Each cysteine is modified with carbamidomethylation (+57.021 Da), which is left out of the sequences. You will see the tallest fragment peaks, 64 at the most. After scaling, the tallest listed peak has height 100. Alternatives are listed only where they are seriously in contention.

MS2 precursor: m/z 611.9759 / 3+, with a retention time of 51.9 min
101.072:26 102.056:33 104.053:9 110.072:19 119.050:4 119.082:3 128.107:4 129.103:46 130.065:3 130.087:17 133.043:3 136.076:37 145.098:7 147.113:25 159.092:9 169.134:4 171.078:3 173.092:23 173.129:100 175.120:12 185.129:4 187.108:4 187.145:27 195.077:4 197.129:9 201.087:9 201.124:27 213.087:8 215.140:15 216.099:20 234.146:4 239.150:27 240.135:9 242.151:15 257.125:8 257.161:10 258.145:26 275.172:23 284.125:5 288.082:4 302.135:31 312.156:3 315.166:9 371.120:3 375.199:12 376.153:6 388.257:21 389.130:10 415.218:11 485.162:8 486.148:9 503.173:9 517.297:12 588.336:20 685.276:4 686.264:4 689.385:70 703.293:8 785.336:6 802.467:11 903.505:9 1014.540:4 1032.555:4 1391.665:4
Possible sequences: {"TVNTGDDVETITAEIQK": "confident"}
Mods: none; Theoretical neutral mass: 1832.9004 Da; Precursor mass error: +3.0 ppm; Bond coverage: 11 of 16; Measured neutral mass: 1832.906 Da; Order taken from the database: T1-V2, T4-D7, E9-T10
Peaks accounted for: 173.129: a2; 689.385: y6; 129.103: y1-H2O; 102.056: imm(E); 302.135: internal-TAE; 187.145: internal-TI-CO; 201.124: b2; 101.072: imm(Q); 258.145: y2-NH3; 147.113: y1; 173.092: internal-TA; 275.172: y2; 388.257: y3; 216.099: internal-NT; 588.336: y5; 130.087: y1-NH3; 242.151: internal-IQ; 215.140: internal-TI; 517.297: y4; 415.218: internal-ITAE; 802.467: y7; 389.130: internal-TGDD; 257.161: y2-H2O; 201.087: internal-AE; 315.166: b3; 197.129: internal-TI-H2O; 703.293: b7; 145.098: internal-TA-CO; 785.336: b8-NH3; 284.125: internal-TAE-H2O; 288.082: internal-GDD; 685.276: b7-H2O; 1014.540: y9-H2O; 1032.555: y9; 686.264: b7-NH3

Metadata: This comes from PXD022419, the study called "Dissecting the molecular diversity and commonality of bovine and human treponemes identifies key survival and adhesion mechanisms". Conditions of this sample: material: cell pellet. Proteins were subjected to digestion with trypsin. For these measurements the instrument was Q Exactive.